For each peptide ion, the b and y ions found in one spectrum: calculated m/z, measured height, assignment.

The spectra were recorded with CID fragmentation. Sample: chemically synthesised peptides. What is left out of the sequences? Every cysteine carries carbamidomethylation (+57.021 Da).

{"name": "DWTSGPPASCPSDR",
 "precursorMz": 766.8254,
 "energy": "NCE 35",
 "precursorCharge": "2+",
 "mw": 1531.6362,
 "peaks": [
  {"mz": 290.146, "intensity": 1, "annotation": "y2"},
  {"mz": 302.114, "intensity": 13, "annotation": "b2"},
  {"mz": 377.178, "intensity": 2, "annotation": "y3"},
  {"mz": 403.161, "intensity": 9, "annotation": "b3"},
  {"mz": 445.195, "intensity": 3, "annotation": "y8²⁺"},
  {"mz": 474.231, "intensity": 61, "annotation": "y4"},
  {"mz": 490.193, "intensity": 3, "annotation": "b4"},
  {"mz": 493.722, "intensity": 64, "annotation": "y9²⁺"},
  {"mz": 522.232, "intensity": 12, "annotation": "y10²⁺"},
  {"mz": 547.215, "intensity": 16, "annotation": "b5"},
  {"mz": 565.748, "intensity": 12, "annotation": "y11²⁺"},
  {"mz": 616.272, "intensity": 65, "annotation": "y12²⁺"},
  {"mz": 634.261, "intensity": 29, "annotation": "y5"},
  {"mz": 644.267, "intensity": 5, "annotation": "b6"},
  {"mz": 709.312, "intensity": 11, "annotation": "y13²⁺"},
  {"mz": 721.293, "intensity": 35, "annotation": "y6"},
  {"mz": 741.320, "intensity": 4, "annotation": "b7"},
  {"mz": 792.331, "intensity": 6, "annotation": "y7"},
  {"mz": 812.357, "intensity": 16, "annotation": "b8"},
  {"mz": 889.383, "intensity": 15, "annotation": "y8"},
  {"mz": 899.389, "intensity": 16, "annotation": "b9"},
  {"mz": 986.436, "intensity": 100, "annotation": "y9"},
  {"mz": 1043.458, "intensity": 60, "annotation": "y10"},
  {"mz": 1059.420, "intensity": 27, "annotation": "b10"},
  {"mz": 1130.490, "intensity": 44, "annotation": "y11"},
  {"mz": 1156.473, "intensity": 1, "annotation": "b11"},
  {"mz": 1231.537, "intensity": 12, "annotation": "y12"},
  {"mz": 1243.505, "intensity": 1, "annotation": "b12"},
  {"mz": 1358.532, "intensity": 5, "annotation": "b13"},
  {"mz": 1417.616, "intensity": 1, "annotation": "y13"}
]}

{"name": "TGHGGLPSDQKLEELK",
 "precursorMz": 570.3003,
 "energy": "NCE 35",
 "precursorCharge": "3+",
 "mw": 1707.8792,
 "peaks": [
  {"mz": 195.123, "intensity": 3, "annotation": "y3²⁺"},
  {"mz": 260.197, "intensity": 27, "annotation": "y2"},
  {"mz": 262.135, "intensity": 4, "annotation": "b6²⁺"},
  {"mz": 296.135, "intensity": 8, "annotation": "b3"},
  {"mz": 316.187, "intensity": 7, "annotation": "y5²⁺"},
  {"mz": 353.157, "intensity": 9, "annotation": "b4"},
  {"mz": 354.177, "intensity": 3, "annotation": "b8²⁺"},
  {"mz": 380.234, "intensity": 6, "annotation": "y6²⁺"},
  {"mz": 389.239, "intensity": 12, "annotation": "y3"},
  {"mz": 410.178, "intensity": 8, "annotation": "b5"},
  {"mz": 411.691, "intensity": 5, "annotation": "b9²⁺"},
  {"mz": 444.263, "intensity": 33, "annotation": "y7²⁺"},
  {"mz": 475.720, "intensity": 8, "annotation": "b10²⁺"},
  {"mz": 501.777, "intensity": 18, "annotation": "y8²⁺"},
  {"mz": 518.282, "intensity": 37, "annotation": "y4"},
  {"mz": 523.262, "intensity": 38, "annotation": "b6"},
  {"mz": 539.767, "intensity": 32, "annotation": "b11²⁺"},
  {"mz": 545.293, "intensity": 32, "annotation": "y9²⁺"},
  {"mz": 593.819, "intensity": 35, "annotation": "y10²⁺"},
  {"mz": 596.309, "intensity": 21, "annotation": "b12²⁺"},
  {"mz": 620.315, "intensity": 18, "annotation": "b7"},
  {"mz": 631.366, "intensity": 31, "annotation": "y5"},
  {"mz": 678.872, "intensity": 19, "annotation": "y12²⁺"},
  {"mz": 707.347, "intensity": 85, "annotation": "b8"},
  {"mz": 707.383, "intensity": 85, "annotation": "y13²⁺"},
  {"mz": 725.352, "intensity": 100, "annotation": "b14²⁺"},
  {"mz": 759.461, "intensity": 12, "annotation": "y6"},
  {"mz": 775.912, "intensity": 13, "annotation": "y14²⁺"},
  {"mz": 781.894, "intensity": 32, "annotation": "b15²⁺"},
  {"mz": 804.423, "intensity": 15, "annotation": "y15²⁺"},
  {"mz": 822.374, "intensity": 31, "annotation": "b9"},
  {"mz": 887.520, "intensity": 3, "annotation": "y7"},
  {"mz": 950.433, "intensity": 10, "annotation": "b10"},
  {"mz": 1002.547, "intensity": 2, "annotation": "y8"},
  {"mz": 1078.528, "intensity": 2, "annotation": "b11"},
  {"mz": 1089.579, "intensity": 1, "annotation": "y9"},
  {"mz": 1186.631, "intensity": 1, "annotation": "y10"},
  {"mz": 1320.654, "intensity": 1, "annotation": "b13"},
  {"mz": 1356.737, "intensity": 1, "annotation": "y12"}
]}

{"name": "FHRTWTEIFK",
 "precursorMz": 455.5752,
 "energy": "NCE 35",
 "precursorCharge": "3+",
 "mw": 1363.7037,
 "peaks": [
  {"mz": 143.071, "intensity": 1, "annotation": "b2²⁺"},
  {"mz": 147.113, "intensity": 6, "annotation": "y1"},
  {"mz": 204.136, "intensity": 1, "annotation": "y3²⁺"},
  {"mz": 221.121, "intensity": 2, "annotation": "b3²⁺"},
  {"mz": 271.645, "intensity": 3, "annotation": "b4²⁺"},
  {"mz": 285.135, "intensity": 18, "annotation": "b2"},
  {"mz": 294.181, "intensity": 7, "annotation": "y2"},
  {"mz": 319.181, "intensity": 1, "annotation": "y5²⁺"},
  {"mz": 364.685, "intensity": 12, "annotation": "b5²⁺"},
  {"mz": 412.221, "intensity": 2, "annotation": "y6²⁺"},
  {"mz": 415.209, "intensity": 8, "annotation": "b6²⁺"},
  {"mz": 441.236, "intensity": 11, "annotation": "b3"},
  {"mz": 462.745, "intensity": 4, "annotation": "y7²⁺"},
  {"mz": 479.730, "intensity": 24, "annotation": "b7²⁺"},
  {"mz": 536.272, "intensity": 47, "annotation": "b8²⁺"},
  {"mz": 536.308, "intensity": 47, "annotation": "y4"},
  {"mz": 540.795, "intensity": 65, "annotation": "y8²⁺"},
  {"mz": 542.283, "intensity": 7, "annotation": "b4"},
  {"mz": 609.325, "intensity": 100, "annotation": "y9²⁺"},
  {"mz": 609.806, "intensity": 100, "annotation": "b9²⁺"},
  {"mz": 637.356, "intensity": 15, "annotation": "y5"},
  {"mz": 728.363, "intensity": 2, "annotation": "b5"},
  {"mz": 823.435, "intensity": 2, "annotation": "y6"},
  {"mz": 829.410, "intensity": 1, "annotation": "b6"},
  {"mz": 924.483, "intensity": 3, "annotation": "y7"},
  {"mz": 958.453, "intensity": 3, "annotation": "b7"},
  {"mz": 1071.537, "intensity": 4, "annotation": "b8"}
]}

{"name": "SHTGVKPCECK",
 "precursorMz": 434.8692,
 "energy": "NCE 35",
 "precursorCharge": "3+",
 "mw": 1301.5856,
 "peaks": [
  {"mz": 147.113, "intensity": 1, "annotation": "y1"},
  {"mz": 154.075, "intensity": 1, "annotation": "y2²⁺"},
  {"mz": 163.577, "intensity": 1, "annotation": "b3²⁺"},
  {"mz": 192.087, "intensity": 1, "annotation": "b4²⁺"},
  {"mz": 218.597, "intensity": 1, "annotation": "y3²⁺"},
  {"mz": 225.098, "intensity": 53, "annotation": "b2"},
  {"mz": 298.612, "intensity": 1, "annotation": "y4²⁺"},
  {"mz": 305.669, "intensity": 1, "annotation": "b6²⁺"},
  {"mz": 307.143, "intensity": 22, "annotation": "y2"},
  {"mz": 326.146, "intensity": 7, "annotation": "b3"},
  {"mz": 347.138, "intensity": 33, "annotation": "y5²⁺"},
  {"mz": 354.195, "intensity": 1, "annotation": "b7²⁺"},
  {"mz": 383.167, "intensity": 1, "annotation": "b4"},
  {"mz": 434.211, "intensity": 1, "annotation": "b8²⁺"},
  {"mz": 436.186, "intensity": 1, "annotation": "y3"},
  {"mz": 460.720, "intensity": 2, "annotation": "y7²⁺"},
  {"mz": 482.236, "intensity": 6, "annotation": "b5"},
  {"mz": 498.732, "intensity": 6, "annotation": "b9²⁺"},
  {"mz": 539.755, "intensity": 100, "annotation": "y9²⁺"},
  {"mz": 578.747, "intensity": 18, "annotation": "b10²⁺"},
  {"mz": 596.217, "intensity": 4, "annotation": "y4"},
  {"mz": 608.284, "intensity": 1, "annotation": "y10²⁺"},
  {"mz": 610.331, "intensity": 2, "annotation": "b6"},
  {"mz": 693.269, "intensity": 27, "annotation": "y5"},
  {"mz": 707.383, "intensity": 1, "annotation": "b7"},
  {"mz": 821.364, "intensity": 3, "annotation": "y6"},
  {"mz": 867.414, "intensity": 1, "annotation": "b8"},
  {"mz": 920.433, "intensity": 1, "annotation": "y7"},
  {"mz": 977.454, "intensity": 1, "annotation": "y8"},
  {"mz": 996.457, "intensity": 1, "annotation": "b9"}
]}

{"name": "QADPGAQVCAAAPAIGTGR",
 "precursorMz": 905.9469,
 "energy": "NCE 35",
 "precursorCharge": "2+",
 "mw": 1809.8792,
 "peaks": [
  {"mz": 315.130, "intensity": 1, "annotation": "b3"},
  {"mz": 333.188, "intensity": 1, "annotation": "y3"},
  {"mz": 390.210, "intensity": 13, "annotation": "y4"},
  {"mz": 407.233, "intensity": 1, "annotation": "y9²⁺"},
  {"mz": 412.183, "intensity": 1, "annotation": "b4"},
  {"mz": 442.751, "intensity": 1, "annotation": "y10²⁺"},
  {"mz": 469.204, "intensity": 1, "annotation": "b5"},
  {"mz": 503.294, "intensity": 5, "annotation": "y5"},
  {"mz": 522.766, "intensity": 1, "annotation": "y11²⁺"},
  {"mz": 540.241, "intensity": 5, "annotation": "b6"},
  {"mz": 574.331, "intensity": 1, "annotation": "y6"},
  {"mz": 636.330, "intensity": 1, "annotation": "y13²⁺"},
  {"mz": 668.300, "intensity": 7, "annotation": "b7"},
  {"mz": 671.383, "intensity": 85, "annotation": "y7"},
  {"mz": 700.359, "intensity": 1, "annotation": "y15²⁺"},
  {"mz": 742.421, "intensity": 31, "annotation": "y8"},
  {"mz": 748.886, "intensity": 100, "annotation": "y16²⁺"},
  {"mz": 767.368, "intensity": 14, "annotation": "b8"},
  {"mz": 806.399, "intensity": 19, "annotation": "y17²⁺"},
  {"mz": 813.458, "intensity": 15, "annotation": "y9"},
  {"mz": 841.918, "intensity": 2, "annotation": "y18²⁺"},
  {"mz": 884.495, "intensity": 12, "annotation": "y10"},
  {"mz": 927.399, "intensity": 3, "annotation": "b9"},
  {"mz": 998.436, "intensity": 6, "annotation": "b10"},
  {"mz": 1044.526, "intensity": 33, "annotation": "y11"},
  {"mz": 1069.473, "intensity": 14, "annotation": "b11"},
  {"mz": 1140.510, "intensity": 36, "annotation": "b12"},
  {"mz": 1143.594, "intensity": 19, "annotation": "y12"},
  {"mz": 1237.563, "intensity": 1, "annotation": "b13"},
  {"mz": 1271.652, "intensity": 14, "annotation": "y13"},
  {"mz": 1308.600, "intensity": 2, "annotation": "b14"},
  {"mz": 1342.690, "intensity": 2, "annotation": "y14"},
  {"mz": 1399.711, "intensity": 1, "annotation": "y15"},
  {"mz": 1421.684, "intensity": 11, "annotation": "b15"},
  {"mz": 1478.706, "intensity": 1, "annotation": "b16"},
  {"mz": 1496.764, "intensity": 12, "annotation": "y16"},
  {"mz": 1579.753, "intensity": 1, "annotation": "b17"},
  {"mz": 1611.791, "intensity": 2, "annotation": "y17"},
  {"mz": 1636.775, "intensity": 1, "annotation": "b18"}
]}

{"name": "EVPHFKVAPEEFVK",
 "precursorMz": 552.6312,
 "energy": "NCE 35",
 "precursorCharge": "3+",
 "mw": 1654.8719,
 "peaks": [
  {"mz": 197.128, "intensity": 1, "annotation": "y3²⁺"},
  {"mz": 229.118, "intensity": 8, "annotation": "b2"},
  {"mz": 232.119, "intensity": 1, "annotation": "b4²⁺"},
  {"mz": 246.181, "intensity": 1, "annotation": "y2"},
  {"mz": 261.650, "intensity": 1, "annotation": "y4²⁺"},
  {"mz": 305.653, "intensity": 2, "annotation": "b5²⁺"},
  {"mz": 369.700, "intensity": 1, "annotation": "b6²⁺"},
  {"mz": 393.250, "intensity": 4, "annotation": "y3"},
  {"mz": 419.235, "intensity": 1, "annotation": "b7²⁺"},
  {"mz": 454.753, "intensity": 4, "annotation": "b8²⁺"},
  {"mz": 463.230, "intensity": 1, "annotation": "b4"},
  {"mz": 503.279, "intensity": 2, "annotation": "b9²⁺"},
  {"mz": 522.292, "intensity": 6, "annotation": "y4"},
  {"mz": 523.798, "intensity": 10, "annotation": "y9²⁺"},
  {"mz": 567.801, "intensity": 1, "annotation": "b10²⁺"},
  {"mz": 597.332, "intensity": 17, "annotation": "y10²⁺"},
  {"mz": 610.298, "intensity": 1, "annotation": "b5"},
  {"mz": 632.322, "intensity": 1, "annotation": "b11²⁺"},
  {"mz": 651.335, "intensity": 8, "annotation": "y5"},
  {"mz": 665.861, "intensity": 13, "annotation": "y11²⁺"},
  {"mz": 705.856, "intensity": 3, "annotation": "b12²⁺"},
  {"mz": 714.388, "intensity": 100, "annotation": "y12²⁺"},
  {"mz": 738.393, "intensity": 2, "annotation": "b6"},
  {"mz": 748.388, "intensity": 93, "annotation": "y6"},
  {"mz": 755.390, "intensity": 10, "annotation": "b13²⁺"},
  {"mz": 763.922, "intensity": 1, "annotation": "y13²⁺"},
  {"mz": 819.425, "intensity": 23, "annotation": "y7"},
  {"mz": 837.462, "intensity": 1, "annotation": "b7"},
  {"mz": 908.499, "intensity": 3, "annotation": "b8"},
  {"mz": 918.493, "intensity": 7, "annotation": "y8"},
  {"mz": 1005.552, "intensity": 1, "annotation": "b9"},
  {"mz": 1046.588, "intensity": 1, "annotation": "y9"},
  {"mz": 1134.594, "intensity": 1, "annotation": "b10"},
  {"mz": 1193.656, "intensity": 1, "annotation": "y10"}
]}

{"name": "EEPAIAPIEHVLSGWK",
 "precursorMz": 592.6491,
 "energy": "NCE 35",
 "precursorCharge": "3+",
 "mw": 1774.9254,
 "peaks": [
  {"mz": 239.126, "intensity": 1, "annotation": "y4²⁺"},
  {"mz": 259.092, "intensity": 3, "annotation": "b2"},
  {"mz": 333.192, "intensity": 1, "annotation": "y2"},
  {"mz": 356.145, "intensity": 1, "annotation": "b3"},
  {"mz": 390.214, "intensity": 1, "annotation": "y3"},
  {"mz": 413.732, "intensity": 1, "annotation": "y7²⁺"},
  {"mz": 427.182, "intensity": 1, "annotation": "b4"},
  {"mz": 477.246, "intensity": 1, "annotation": "y4"},
  {"mz": 478.253, "intensity": 1, "annotation": "y8²⁺"},
  {"mz": 534.795, "intensity": 1, "annotation": "y9²⁺"},
  {"mz": 540.266, "intensity": 1, "annotation": "b5"},
  {"mz": 544.275, "intensity": 1, "annotation": "b10²⁺"},
  {"mz": 583.322, "intensity": 14, "annotation": "y10²⁺"},
  {"mz": 611.304, "intensity": 1, "annotation": "b6"},
  {"mz": 618.840, "intensity": 100, "annotation": "y11²⁺"},
  {"mz": 650.351, "intensity": 1, "annotation": "b12²⁺"},
  {"mz": 675.382, "intensity": 7, "annotation": "y12²⁺"},
  {"mz": 689.398, "intensity": 1, "annotation": "y6"},
  {"mz": 693.867, "intensity": 1, "annotation": "b13²⁺"},
  {"mz": 710.901, "intensity": 1, "annotation": "y13²⁺"},
  {"mz": 722.378, "intensity": 1, "annotation": "b14²⁺"},
  {"mz": 759.427, "intensity": 33, "annotation": "y14²⁺"},
  {"mz": 815.417, "intensity": 1, "annotation": "b15²⁺"},
  {"mz": 821.440, "intensity": 1, "annotation": "b8"},
  {"mz": 823.949, "intensity": 1, "annotation": "y15²⁺"},
  {"mz": 826.457, "intensity": 1, "annotation": "y7"},
  {"mz": 955.500, "intensity": 1, "annotation": "y8"},
  {"mz": 1165.636, "intensity": 1, "annotation": "y10"},
  {"mz": 1349.758, "intensity": 1, "annotation": "y12"}
]}

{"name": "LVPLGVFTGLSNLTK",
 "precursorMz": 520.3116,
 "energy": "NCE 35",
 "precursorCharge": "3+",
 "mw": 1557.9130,
 "peaks": [
  {"mz": 147.113, "intensity": 1, "annotation": "y1"},
  {"mz": 181.126, "intensity": 1, "annotation": "y3²⁺"},
  {"mz": 213.160, "intensity": 14, "annotation": "b2"},
  {"mz": 238.147, "intensity": 1, "annotation": "y4²⁺"},
  {"mz": 248.160, "intensity": 1, "annotation": "y2"},
  {"mz": 281.663, "intensity": 1, "annotation": "y5²⁺"},
  {"mz": 310.213, "intensity": 1, "annotation": "b3"},
  {"mz": 338.205, "intensity": 1, "annotation": "y6²⁺"},
  {"mz": 361.245, "intensity": 1, "annotation": "y3"},
  {"mz": 366.716, "intensity": 1, "annotation": "y7²⁺"},
  {"mz": 417.240, "intensity": 2, "annotation": "y8²⁺"},
  {"mz": 423.297, "intensity": 1, "annotation": "b4"},
  {"mz": 475.287, "intensity": 4, "annotation": "y4"},
  {"mz": 480.318, "intensity": 2, "annotation": "b5"},
  {"mz": 490.774, "intensity": 5, "annotation": "y9²⁺"},
  {"mz": 540.308, "intensity": 1, "annotation": "y10²⁺"},
  {"mz": 562.320, "intensity": 2, "annotation": "y5"},
  {"mz": 579.386, "intensity": 3, "annotation": "b6"},
  {"mz": 625.361, "intensity": 1, "annotation": "y12²⁺"},
  {"mz": 673.888, "intensity": 100, "annotation": "y13²⁺"},
  {"mz": 726.455, "intensity": 1, "annotation": "b7"},
  {"mz": 732.425, "intensity": 3, "annotation": "y7"},
  {"mz": 827.503, "intensity": 1, "annotation": "b8"},
  {"mz": 833.473, "intensity": 1, "annotation": "y8"},
  {"mz": 884.524, "intensity": 1, "annotation": "b9"},
  {"mz": 980.541, "intensity": 1, "annotation": "y9"},
  {"mz": 997.608, "intensity": 1, "annotation": "b10"}
]}

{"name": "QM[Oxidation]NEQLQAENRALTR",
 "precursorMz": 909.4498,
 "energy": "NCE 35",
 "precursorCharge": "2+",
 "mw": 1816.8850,
 "peaks": [
  {"mz": 276.101, "intensity": 2, "annotation": "b2"},
  {"mz": 276.167, "intensity": 2, "annotation": "y2"},
  {"mz": 389.251, "intensity": 4, "annotation": "y3"},
  {"mz": 390.144, "intensity": 1, "annotation": "b3"},
  {"mz": 460.288, "intensity": 17, "annotation": "y4"},
  {"mz": 519.187, "intensity": 1, "annotation": "b4"},
  {"mz": 529.789, "intensity": 2, "annotation": "y9²⁺"},
  {"mz": 586.331, "intensity": 2, "annotation": "y10²⁺"},
  {"mz": 616.389, "intensity": 7, "annotation": "y5"},
  {"mz": 647.245, "intensity": 14, "annotation": "b5"},
  {"mz": 650.360, "intensity": 100, "annotation": "y11²⁺"},
  {"mz": 714.881, "intensity": 8, "annotation": "y12²⁺"},
  {"mz": 715.328, "intensity": 5, "annotation": "b12²⁺"},
  {"mz": 730.432, "intensity": 56, "annotation": "y6"},
  {"mz": 760.329, "intensity": 7, "annotation": "b6"},
  {"mz": 771.870, "intensity": 38, "annotation": "b13²⁺"},
  {"mz": 771.903, "intensity": 38, "annotation": "y13²⁺"},
  {"mz": 822.394, "intensity": 14, "annotation": "b14²⁺"},
  {"mz": 845.420, "intensity": 47, "annotation": "y14²⁺"},
  {"mz": 888.388, "intensity": 10, "annotation": "b7"},
  {"mz": 930.512, "intensity": 4, "annotation": "y8"},
  {"mz": 959.425, "intensity": 1, "annotation": "b8"},
  {"mz": 1058.570, "intensity": 3, "annotation": "y9"},
  {"mz": 1088.468, "intensity": 8, "annotation": "b9"},
  {"mz": 1171.654, "intensity": 6, "annotation": "y10"},
  {"mz": 1202.511, "intensity": 1, "annotation": "b10"},
  {"mz": 1299.713, "intensity": 7, "annotation": "y11"},
  {"mz": 1358.612, "intensity": 4, "annotation": "b11"},
  {"mz": 1428.755, "intensity": 2, "annotation": "y12"},
  {"mz": 1429.649, "intensity": 2, "annotation": "b12"},
  {"mz": 1542.733, "intensity": 4, "annotation": "b13"},
  {"mz": 1542.798, "intensity": 4, "annotation": "y13"},
  {"mz": 1643.781, "intensity": 7, "annotation": "b14"}
]}

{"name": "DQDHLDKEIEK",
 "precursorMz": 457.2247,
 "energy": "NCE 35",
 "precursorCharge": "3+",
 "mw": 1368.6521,
 "peaks": [
  {"mz": 147.113, "intensity": 12, "annotation": "y1"},
  {"mz": 195.123, "intensity": 1, "annotation": "y3²⁺"},
  {"mz": 244.093, "intensity": 21, "annotation": "b2"},
  {"mz": 248.593, "intensity": 1, "annotation": "b4²⁺"},
  {"mz": 276.155, "intensity": 3, "annotation": "y2"},
  {"mz": 305.135, "intensity": 1, "annotation": "b5²⁺"},
  {"mz": 323.692, "intensity": 21, "annotation": "y5²⁺"},
  {"mz": 359.120, "intensity": 7, "annotation": "b3"},
  {"mz": 362.648, "intensity": 2, "annotation": "b6²⁺"},
  {"mz": 381.206, "intensity": 14, "annotation": "y6²⁺"},
  {"mz": 389.239, "intensity": 18, "annotation": "y3"},
  {"mz": 426.696, "intensity": 4, "annotation": "b7²⁺"},
  {"mz": 437.748, "intensity": 19, "annotation": "y7²⁺"},
  {"mz": 491.217, "intensity": 9, "annotation": "b8²⁺"},
  {"mz": 496.179, "intensity": 5, "annotation": "b4"},
  {"mz": 506.277, "intensity": 49, "annotation": "y8²⁺"},
  {"mz": 518.282, "intensity": 18, "annotation": "y4"},
  {"mz": 547.759, "intensity": 14, "annotation": "b9²⁺"},
  {"mz": 563.791, "intensity": 100, "annotation": "y9²⁺"},
  {"mz": 609.263, "intensity": 10, "annotation": "b5"},
  {"mz": 627.820, "intensity": 15, "annotation": "y10²⁺"},
  {"mz": 646.377, "intensity": 7, "annotation": "y5"},
  {"mz": 724.290, "intensity": 17, "annotation": "b6"},
  {"mz": 761.404, "intensity": 5, "annotation": "y6"},
  {"mz": 852.385, "intensity": 4, "annotation": "b7"},
  {"mz": 874.488, "intensity": 4, "annotation": "y7"},
  {"mz": 981.427, "intensity": 4, "annotation": "b8"},
  {"mz": 1094.511, "intensity": 1, "annotation": "b9"},
  {"mz": 1126.574, "intensity": 1, "annotation": "y9"}
]}

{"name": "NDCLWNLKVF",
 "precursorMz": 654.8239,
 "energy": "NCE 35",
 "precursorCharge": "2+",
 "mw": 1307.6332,
 "peaks": [
  {"mz": 230.077, "intensity": 3, "annotation": "b2"},
  {"mz": 265.155, "intensity": 37, "annotation": "y2"},
  {"mz": 390.108, "intensity": 11, "annotation": "b3"},
  {"mz": 393.250, "intensity": 56, "annotation": "y3"},
  {"mz": 460.274, "intensity": 1, "annotation": "y7²⁺"},
  {"mz": 503.192, "intensity": 12, "annotation": "b4"},
  {"mz": 506.334, "intensity": 15, "annotation": "y4"},
  {"mz": 522.750, "intensity": 15, "annotation": "b8²⁺"},
  {"mz": 540.289, "intensity": 7, "annotation": "y8²⁺"},
  {"mz": 572.284, "intensity": 100, "annotation": "b9²⁺"},
  {"mz": 597.802, "intensity": 3, "annotation": "y9²⁺"},
  {"mz": 620.377, "intensity": 30, "annotation": "y5"},
  {"mz": 689.271, "intensity": 23, "annotation": "b5"},
  {"mz": 803.314, "intensity": 11, "annotation": "b6"},
  {"mz": 806.456, "intensity": 32, "annotation": "y6"},
  {"mz": 916.398, "intensity": 72, "annotation": "b7"},
  {"mz": 919.540, "intensity": 11, "annotation": "y7"},
  {"mz": 1044.493, "intensity": 66, "annotation": "b8"},
  {"mz": 1079.571, "intensity": 10, "annotation": "y8"},
  {"mz": 1143.562, "intensity": 18, "annotation": "b9"},
  {"mz": 1194.598, "intensity": 1, "annotation": "y9"}
]}

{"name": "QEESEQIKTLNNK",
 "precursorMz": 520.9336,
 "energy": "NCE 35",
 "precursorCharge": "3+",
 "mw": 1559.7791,
 "peaks": [
  {"mz": 147.113, "intensity": 1, "annotation": "y1"},
  {"mz": 188.103, "intensity": 1, "annotation": "y3²⁺"},
  {"mz": 258.108, "intensity": 3, "annotation": "b2"},
  {"mz": 261.156, "intensity": 1, "annotation": "y2"},
  {"mz": 295.169, "intensity": 2, "annotation": "y5²⁺"},
  {"mz": 359.216, "intensity": 22, "annotation": "y6²⁺"},
  {"mz": 375.199, "intensity": 8, "annotation": "y3"},
  {"mz": 387.151, "intensity": 1, "annotation": "b3"},
  {"mz": 415.758, "intensity": 12, "annotation": "y7²⁺"},
  {"mz": 474.183, "intensity": 1, "annotation": "b4"},
  {"mz": 479.788, "intensity": 36, "annotation": "y8²⁺"},
  {"mz": 488.283, "intensity": 6, "annotation": "y4"},
  {"mz": 537.259, "intensity": 1, "annotation": "b9²⁺"},
  {"mz": 544.309, "intensity": 30, "annotation": "y9²⁺"},
  {"mz": 587.825, "intensity": 100, "annotation": "y10²⁺"},
  {"mz": 589.330, "intensity": 26, "annotation": "y5"},
  {"mz": 603.226, "intensity": 1, "annotation": "b5"},
  {"mz": 650.823, "intensity": 1, "annotation": "b11²⁺"},
  {"mz": 652.346, "intensity": 72, "annotation": "y11²⁺"},
  {"mz": 707.844, "intensity": 7, "annotation": "b12²⁺"},
  {"mz": 716.868, "intensity": 5, "annotation": "y12²⁺"},
  {"mz": 717.425, "intensity": 8, "annotation": "y6"},
  {"mz": 731.284, "intensity": 1, "annotation": "b6"},
  {"mz": 830.509, "intensity": 1, "annotation": "y7"},
  {"mz": 844.368, "intensity": 1, "annotation": "b7"},
  {"mz": 958.568, "intensity": 1, "annotation": "y8"},
  {"mz": 972.463, "intensity": 1, "annotation": "b8"}
]}

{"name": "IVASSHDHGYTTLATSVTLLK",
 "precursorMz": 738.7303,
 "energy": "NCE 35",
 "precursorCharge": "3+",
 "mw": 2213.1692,
 "peaks": [
  {"mz": 213.160, "intensity": 2, "annotation": "b2"},
  {"mz": 260.197, "intensity": 4, "annotation": "y2"},
  {"mz": 284.197, "intensity": 3, "annotation": "b3"},
  {"mz": 287.202, "intensity": 1, "annotation": "y5²⁺"},
  {"mz": 298.164, "intensity": 2, "annotation": "b6²⁺"},
  {"mz": 371.229, "intensity": 1, "annotation": "b4"},
  {"mz": 373.281, "intensity": 3, "annotation": "y3"},
  {"mz": 381.242, "intensity": 1, "annotation": "y7²⁺"},
  {"mz": 424.206, "intensity": 4, "annotation": "b8²⁺"},
  {"mz": 452.717, "intensity": 5, "annotation": "b9²⁺"},
  {"mz": 458.261, "intensity": 1, "annotation": "b5"},
  {"mz": 473.303, "intensity": 2, "annotation": "y9²⁺"},
  {"mz": 474.329, "intensity": 13, "annotation": "y4"},
  {"mz": 534.249, "intensity": 23, "annotation": "b10²⁺"},
  {"mz": 573.397, "intensity": 29, "annotation": "y5"},
  {"mz": 574.350, "intensity": 8, "annotation": "y11²⁺"},
  {"mz": 584.773, "intensity": 25, "annotation": "b11²⁺"},
  {"mz": 595.320, "intensity": 5, "annotation": "b6"},
  {"mz": 635.297, "intensity": 27, "annotation": "b12²⁺"},
  {"mz": 660.429, "intensity": 48, "annotation": "y6"},
  {"mz": 684.393, "intensity": 17, "annotation": "y13²⁺"},
  {"mz": 691.839, "intensity": 65, "annotation": "b13²⁺"},
  {"mz": 710.347, "intensity": 13, "annotation": "b7"},
  {"mz": 727.357, "intensity": 100, "annotation": "b14²⁺"},
  {"mz": 752.922, "intensity": 5, "annotation": "y14²⁺"},
  {"mz": 761.477, "intensity": 48, "annotation": "y7"},
  {"mz": 810.436, "intensity": 4, "annotation": "y15²⁺"},
  {"mz": 821.397, "intensity": 13, "annotation": "b16²⁺"},
  {"mz": 832.514, "intensity": 78, "annotation": "y8"},
  {"mz": 847.406, "intensity": 12, "annotation": "b8"},
  {"mz": 870.931, "intensity": 9, "annotation": "b17²⁺"},
  {"mz": 878.965, "intensity": 7, "annotation": "y16²⁺"},
  {"mz": 921.455, "intensity": 9, "annotation": "b18²⁺"},
  {"mz": 922.481, "intensity": 13, "annotation": "y17²⁺"},
  {"mz": 945.598, "intensity": 30, "annotation": "y9"},
  {"mz": 965.997, "intensity": 9, "annotation": "y18²⁺"},
  {"mz": 977.997, "intensity": 6, "annotation": "b19²⁺"},
  {"mz": 1046.646, "intensity": 20, "annotation": "y10"},
  {"mz": 1067.490, "intensity": 4, "annotation": "b10"},
  {"mz": 1147.693, "intensity": 16, "annotation": "y11"},
  {"mz": 1168.538, "intensity": 2, "annotation": "b11"},
  {"mz": 1269.586, "intensity": 1, "annotation": "b12"},
  {"mz": 1310.757, "intensity": 2, "annotation": "y12"},
  {"mz": 1367.778, "intensity": 2, "annotation": "y13"},
  {"mz": 1382.670, "intensity": 1, "annotation": "b13"},
  {"mz": 1453.707, "intensity": 1, "annotation": "b14"},
  {"mz": 1504.837, "intensity": 1, "annotation": "y14"}
]}